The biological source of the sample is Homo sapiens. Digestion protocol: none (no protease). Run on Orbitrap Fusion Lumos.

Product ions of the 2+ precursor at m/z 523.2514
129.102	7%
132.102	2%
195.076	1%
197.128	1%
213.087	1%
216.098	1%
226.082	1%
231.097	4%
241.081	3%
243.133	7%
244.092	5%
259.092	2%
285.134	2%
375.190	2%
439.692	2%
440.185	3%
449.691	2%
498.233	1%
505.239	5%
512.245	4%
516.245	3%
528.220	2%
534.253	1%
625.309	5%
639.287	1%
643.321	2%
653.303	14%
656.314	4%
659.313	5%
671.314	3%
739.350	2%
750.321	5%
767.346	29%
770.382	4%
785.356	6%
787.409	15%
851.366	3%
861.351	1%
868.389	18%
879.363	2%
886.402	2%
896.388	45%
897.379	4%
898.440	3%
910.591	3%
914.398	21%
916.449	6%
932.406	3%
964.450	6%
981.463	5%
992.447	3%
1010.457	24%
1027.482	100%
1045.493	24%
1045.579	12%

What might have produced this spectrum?
EEKFHNEL (high)

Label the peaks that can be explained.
{"132.102": "y1", "216.098": "int NE-CO", "226.082": "int NE-H2O", "231.097": "a2", "241.081": "b2-H2O", "243.133": "y2-H2O", "244.092": "int NE", "259.092": "b2", "285.134": "int FH", "375.190": "y3", "512.245": "y4", "516.245": "b4-H2O", "528.220": "int FHNE", "534.253": "b4", "643.321": "a5", "653.303": "b5-H2O", "659.313": "y5", "671.314": "b5", "767.346": "b6-H2O", "770.382": "y6-NH3", "785.356": "b6", "787.409": "y6", "886.402": "a7", "896.388": "b7-H2O", "897.379": "b7-NH3", "898.440": "y7-H2O", "914.398": "b7", "916.449": "y7", "1045.493": "precursor"}

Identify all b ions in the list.
b2, b4, b5, b6 and b7.